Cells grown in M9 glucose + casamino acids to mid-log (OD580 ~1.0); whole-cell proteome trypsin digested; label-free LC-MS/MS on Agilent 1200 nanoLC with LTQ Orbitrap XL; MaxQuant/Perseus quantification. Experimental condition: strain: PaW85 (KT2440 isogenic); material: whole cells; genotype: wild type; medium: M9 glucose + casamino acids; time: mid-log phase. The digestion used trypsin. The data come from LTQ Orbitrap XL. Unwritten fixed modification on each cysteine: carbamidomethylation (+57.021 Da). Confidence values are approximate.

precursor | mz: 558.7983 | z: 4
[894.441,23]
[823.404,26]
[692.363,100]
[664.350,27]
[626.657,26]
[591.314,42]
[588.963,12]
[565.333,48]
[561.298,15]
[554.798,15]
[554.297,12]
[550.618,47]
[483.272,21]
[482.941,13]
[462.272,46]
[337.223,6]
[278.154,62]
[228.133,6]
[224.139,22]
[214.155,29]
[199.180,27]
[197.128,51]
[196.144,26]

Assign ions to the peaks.
278.154 y2 +MK; 462.272 y4 +AL; 591.314 y5 +E; 692.363 y6 +T; 823.404 y7 +M; 894.441 y8 +A; 550.618 y14+++; 588.963 y15+++ +D; 626.657 y16+++ +I; 664.350 y17+++ +L; 224.139 b2-H2O; 337.223 b3-H2O; 565.333 b5-H2O; 214.155 a2; 554.297 prec-H2O++++

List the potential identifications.
1. QLLIDNRDKLEAMTEALMK, very strong, 99%